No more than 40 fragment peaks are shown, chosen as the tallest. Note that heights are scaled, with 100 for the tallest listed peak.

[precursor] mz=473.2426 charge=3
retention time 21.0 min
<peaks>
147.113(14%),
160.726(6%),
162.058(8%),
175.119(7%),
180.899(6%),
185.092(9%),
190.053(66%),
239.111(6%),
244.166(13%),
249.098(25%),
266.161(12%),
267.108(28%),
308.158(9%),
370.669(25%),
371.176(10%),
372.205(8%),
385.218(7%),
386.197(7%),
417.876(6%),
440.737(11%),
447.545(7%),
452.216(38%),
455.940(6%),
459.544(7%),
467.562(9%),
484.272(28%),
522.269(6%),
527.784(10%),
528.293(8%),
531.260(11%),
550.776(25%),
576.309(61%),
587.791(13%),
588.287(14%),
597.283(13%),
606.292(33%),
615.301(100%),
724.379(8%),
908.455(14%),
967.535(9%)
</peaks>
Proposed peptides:
1. [Acetyl]-SHPSPTARPSNPK (confident)
PTMs: acetylation on the N-terminus | Monoisotopic mass: 1416.7110 Da | Precursor mass error: -3.5 ppm | Intensity explained: 32% | Bonds covered: 6 of 12 | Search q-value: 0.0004 | Precursor neutral mass: 1416.706 Da
Identified fragments:
147.113: y1
244.166: y2
385.218: y7^2
967.535: y9
484.272: y9^2
527.784: y10^2
576.309: y11^2
267.108: b2
587.791: b11^2
249.098: b2-H2O
239.111: a2
467.562: parent-NH3^3

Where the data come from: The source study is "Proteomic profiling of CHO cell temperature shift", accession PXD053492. The sample derives from Cricetulus griseus. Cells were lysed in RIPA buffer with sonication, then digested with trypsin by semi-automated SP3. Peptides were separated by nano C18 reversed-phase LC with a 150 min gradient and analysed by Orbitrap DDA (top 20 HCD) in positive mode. Sample conditions: strain: CHO-K1 (monoclonal antibody producing); material: cells; medium: SFM-II; treatment: temperature shift to 31 °C. The digest was prepared with trypsin. Which instrument and fragmentation? Orbitrap Eclipse and HCD.